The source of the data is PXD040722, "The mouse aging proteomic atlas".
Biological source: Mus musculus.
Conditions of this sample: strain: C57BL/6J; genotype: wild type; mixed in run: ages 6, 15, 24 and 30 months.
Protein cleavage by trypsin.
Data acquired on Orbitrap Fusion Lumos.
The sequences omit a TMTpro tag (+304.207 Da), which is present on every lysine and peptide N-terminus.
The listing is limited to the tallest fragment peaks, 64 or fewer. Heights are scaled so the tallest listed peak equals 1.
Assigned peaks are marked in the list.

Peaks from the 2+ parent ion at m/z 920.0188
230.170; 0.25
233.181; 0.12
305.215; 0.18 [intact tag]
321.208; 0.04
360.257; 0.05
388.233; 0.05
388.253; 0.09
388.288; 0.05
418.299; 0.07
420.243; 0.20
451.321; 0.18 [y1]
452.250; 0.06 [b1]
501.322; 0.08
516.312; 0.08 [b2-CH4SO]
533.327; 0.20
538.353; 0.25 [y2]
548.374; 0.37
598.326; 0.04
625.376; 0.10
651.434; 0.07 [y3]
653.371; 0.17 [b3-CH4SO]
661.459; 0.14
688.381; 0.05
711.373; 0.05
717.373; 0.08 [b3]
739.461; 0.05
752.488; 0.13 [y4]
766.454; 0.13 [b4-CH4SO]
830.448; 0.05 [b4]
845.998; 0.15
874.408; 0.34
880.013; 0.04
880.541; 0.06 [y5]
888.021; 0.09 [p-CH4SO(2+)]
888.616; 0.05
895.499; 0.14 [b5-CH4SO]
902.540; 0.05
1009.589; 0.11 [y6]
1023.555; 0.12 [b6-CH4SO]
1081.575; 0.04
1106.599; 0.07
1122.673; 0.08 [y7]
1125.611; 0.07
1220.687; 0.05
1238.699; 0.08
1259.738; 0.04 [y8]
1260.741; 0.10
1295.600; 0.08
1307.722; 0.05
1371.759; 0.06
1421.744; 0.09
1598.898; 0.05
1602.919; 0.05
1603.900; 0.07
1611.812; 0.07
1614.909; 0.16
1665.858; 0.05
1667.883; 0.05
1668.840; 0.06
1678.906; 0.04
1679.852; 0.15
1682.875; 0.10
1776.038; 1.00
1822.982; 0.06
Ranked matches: {"M[Oxidation]QHLEQTLSK": "high"}
Calculated monoisotopic mass: 1838.0217 Da
Precursor mass error: +0.7 ppm
Bonds covered: 9 of 9
Measured neutral mass: 1838.023 Da
Order taken from the database: none